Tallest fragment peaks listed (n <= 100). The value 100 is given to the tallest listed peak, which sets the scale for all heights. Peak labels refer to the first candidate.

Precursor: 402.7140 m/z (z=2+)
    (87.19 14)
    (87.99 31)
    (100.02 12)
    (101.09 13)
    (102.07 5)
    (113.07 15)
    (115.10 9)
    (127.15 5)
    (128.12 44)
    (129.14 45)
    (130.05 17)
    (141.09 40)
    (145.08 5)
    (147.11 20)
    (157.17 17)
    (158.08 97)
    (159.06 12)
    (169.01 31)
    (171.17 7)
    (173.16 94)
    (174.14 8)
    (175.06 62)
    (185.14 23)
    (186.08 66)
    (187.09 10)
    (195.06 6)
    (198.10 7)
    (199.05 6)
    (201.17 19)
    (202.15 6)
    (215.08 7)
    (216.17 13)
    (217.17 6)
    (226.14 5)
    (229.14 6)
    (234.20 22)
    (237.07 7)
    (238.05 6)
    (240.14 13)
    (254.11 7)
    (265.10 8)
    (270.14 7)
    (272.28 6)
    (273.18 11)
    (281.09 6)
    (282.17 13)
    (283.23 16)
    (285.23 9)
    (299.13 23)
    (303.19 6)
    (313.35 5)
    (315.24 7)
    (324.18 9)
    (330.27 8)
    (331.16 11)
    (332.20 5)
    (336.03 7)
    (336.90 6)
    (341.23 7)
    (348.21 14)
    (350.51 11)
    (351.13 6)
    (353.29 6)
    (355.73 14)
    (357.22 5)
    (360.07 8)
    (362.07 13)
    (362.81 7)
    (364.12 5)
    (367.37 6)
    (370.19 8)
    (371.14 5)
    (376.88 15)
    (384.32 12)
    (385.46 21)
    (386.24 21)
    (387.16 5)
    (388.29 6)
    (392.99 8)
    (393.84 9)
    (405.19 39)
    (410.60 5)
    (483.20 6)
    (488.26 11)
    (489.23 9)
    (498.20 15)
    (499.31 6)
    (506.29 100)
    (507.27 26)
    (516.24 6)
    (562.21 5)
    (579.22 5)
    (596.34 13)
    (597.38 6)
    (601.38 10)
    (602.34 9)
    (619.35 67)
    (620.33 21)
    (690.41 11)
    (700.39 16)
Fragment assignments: y1-H2O 129.14, y1 147.11, a2 158.08, b2-NH3 169.01, b2 186.08, y2-H2O 216.17, y2 234.20, b3-H2O 281.09, b3-NH3 282.17, b3 299.13, y3-NH3 331.16, y3 348.21, precursor-H2O 2+ 393.84, y4 405.19, y5-H2O 488.26, y5 506.29, y5 iso1 507.27, y6 619.35, y6 iso1 620.33, y7 690.41
Peptide: NALTGNSK
Posterior probability: 0.99
Modified residues: none
Chemical formula: C32H57N11O13
Intensity explained: 40%
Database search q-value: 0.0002
Source protein: tRNA N6-adenosine threonylcarbamoyltransferase (tsaD, B8I8F9)
Position in protein: 188-195
Organism: Ruminiclostridium cellulolyticum

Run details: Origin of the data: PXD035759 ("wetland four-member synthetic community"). Sample details: organism: Ruminiclostridium cellulolyticum + Desulfovibrio vulgaris + Methanospirillum hungatei + Methanosaeta concilii; strain: H10 + Hildenborough + JF-1 + GP6; material: cells (quad-culture cell pellet); medium: modified VM medium with 10 g/L cellulose. The peptides come from proteins digested with trypsin. How were the spectra acquired? On LTQ Orbitrap Elite, using HCD. The fragment scans are low resolution (about ±0.5 m/z).